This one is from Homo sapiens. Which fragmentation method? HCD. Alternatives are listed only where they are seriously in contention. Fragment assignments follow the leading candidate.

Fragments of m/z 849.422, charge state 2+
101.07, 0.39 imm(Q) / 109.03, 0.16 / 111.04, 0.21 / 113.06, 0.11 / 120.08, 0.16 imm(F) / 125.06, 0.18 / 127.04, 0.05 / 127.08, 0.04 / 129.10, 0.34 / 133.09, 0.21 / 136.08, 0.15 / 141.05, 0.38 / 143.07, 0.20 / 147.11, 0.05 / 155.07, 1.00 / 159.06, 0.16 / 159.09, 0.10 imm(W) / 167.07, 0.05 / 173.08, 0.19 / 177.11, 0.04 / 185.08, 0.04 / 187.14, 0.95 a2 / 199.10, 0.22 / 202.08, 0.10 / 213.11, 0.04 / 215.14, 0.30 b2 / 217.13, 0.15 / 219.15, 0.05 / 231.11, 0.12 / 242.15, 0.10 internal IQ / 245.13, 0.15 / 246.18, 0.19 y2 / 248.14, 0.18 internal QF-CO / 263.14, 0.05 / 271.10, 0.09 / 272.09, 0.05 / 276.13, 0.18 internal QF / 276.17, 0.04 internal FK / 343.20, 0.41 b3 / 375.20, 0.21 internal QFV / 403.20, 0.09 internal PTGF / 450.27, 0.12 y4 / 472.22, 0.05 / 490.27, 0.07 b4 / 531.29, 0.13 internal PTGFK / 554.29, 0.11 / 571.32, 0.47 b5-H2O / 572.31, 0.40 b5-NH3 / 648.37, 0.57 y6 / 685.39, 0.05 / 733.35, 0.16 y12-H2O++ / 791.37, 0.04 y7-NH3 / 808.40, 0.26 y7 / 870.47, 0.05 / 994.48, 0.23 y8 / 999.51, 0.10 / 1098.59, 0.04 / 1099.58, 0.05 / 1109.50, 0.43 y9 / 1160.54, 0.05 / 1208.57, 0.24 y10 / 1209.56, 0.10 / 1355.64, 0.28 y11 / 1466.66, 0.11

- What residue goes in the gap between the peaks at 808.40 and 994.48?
  The observed gap, 186.08, agrees with the residue mass of tryptophan (W), 186.08.

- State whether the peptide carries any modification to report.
  Yes - carbamidomethylation on C8.

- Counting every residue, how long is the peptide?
  14 residues long.

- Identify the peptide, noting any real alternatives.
  TIQFVDWC(+57.02)PTGFKV
Probability: 0.99

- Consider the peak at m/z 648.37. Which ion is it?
  For m/z 648.37, the assignment is y6: the last 6 residues (PTGFKV), charge 1+.

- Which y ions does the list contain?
  y2, y4, y6, y7, y8, y9, y10 and y11.

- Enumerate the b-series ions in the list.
  b2, b3 and b4.

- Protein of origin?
  Tubulin alpha-1A chain (TUBA1A, Q71U36), residues 340 to 353 (not unique: other genes encoding it, 5).